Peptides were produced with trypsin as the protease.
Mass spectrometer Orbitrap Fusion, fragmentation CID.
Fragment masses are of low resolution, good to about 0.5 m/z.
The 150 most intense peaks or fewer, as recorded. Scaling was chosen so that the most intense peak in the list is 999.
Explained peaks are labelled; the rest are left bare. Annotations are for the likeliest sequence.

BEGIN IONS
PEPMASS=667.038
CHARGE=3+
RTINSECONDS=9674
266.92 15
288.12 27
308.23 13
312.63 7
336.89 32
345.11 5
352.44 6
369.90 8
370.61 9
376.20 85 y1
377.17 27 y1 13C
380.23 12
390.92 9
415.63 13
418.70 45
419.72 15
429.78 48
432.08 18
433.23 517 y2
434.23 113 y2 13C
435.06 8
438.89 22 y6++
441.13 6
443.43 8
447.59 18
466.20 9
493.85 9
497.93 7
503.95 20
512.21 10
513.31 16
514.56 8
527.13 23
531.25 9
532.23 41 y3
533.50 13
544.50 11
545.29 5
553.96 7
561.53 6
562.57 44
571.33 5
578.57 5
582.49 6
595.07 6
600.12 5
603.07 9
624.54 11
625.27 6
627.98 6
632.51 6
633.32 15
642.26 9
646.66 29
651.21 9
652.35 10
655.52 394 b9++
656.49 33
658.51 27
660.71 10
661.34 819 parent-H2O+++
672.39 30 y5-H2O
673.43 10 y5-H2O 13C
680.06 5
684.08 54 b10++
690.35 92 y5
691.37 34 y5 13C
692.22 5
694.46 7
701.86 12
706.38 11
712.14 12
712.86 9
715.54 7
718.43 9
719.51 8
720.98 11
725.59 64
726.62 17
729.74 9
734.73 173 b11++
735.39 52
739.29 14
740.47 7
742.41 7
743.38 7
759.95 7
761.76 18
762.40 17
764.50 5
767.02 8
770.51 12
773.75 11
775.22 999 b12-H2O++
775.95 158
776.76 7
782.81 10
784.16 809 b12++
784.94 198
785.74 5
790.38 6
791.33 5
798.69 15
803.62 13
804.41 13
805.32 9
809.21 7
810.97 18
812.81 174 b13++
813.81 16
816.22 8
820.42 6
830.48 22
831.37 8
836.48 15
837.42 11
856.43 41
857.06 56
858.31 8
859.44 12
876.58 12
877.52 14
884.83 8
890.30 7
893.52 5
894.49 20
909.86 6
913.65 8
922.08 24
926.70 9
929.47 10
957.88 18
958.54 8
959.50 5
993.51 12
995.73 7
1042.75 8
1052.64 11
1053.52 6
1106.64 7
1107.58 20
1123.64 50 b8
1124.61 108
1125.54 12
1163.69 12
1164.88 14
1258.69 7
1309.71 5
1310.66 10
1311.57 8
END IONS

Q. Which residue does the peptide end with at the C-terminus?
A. Residue: lysine (K).

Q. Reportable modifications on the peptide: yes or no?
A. Yes, it is modified: a TMT 6/10/11-plex tag on the N-terminus and a TMT 6/10/11-plex tag on K14.

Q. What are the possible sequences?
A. [TMT6plex]-LEVFYNGAWGTVGK[TMT6plex], almost certain

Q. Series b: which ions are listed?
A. b8, b9, b10, b11, b12 and b13.

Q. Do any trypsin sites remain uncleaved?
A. No missed cleavages.

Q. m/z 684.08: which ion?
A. Identity of m/z 684.08: b10++ - the first 10 residues (LEVFYNGAWG), charge 2+.

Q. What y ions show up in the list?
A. y1, y2, y3, y5 and y6.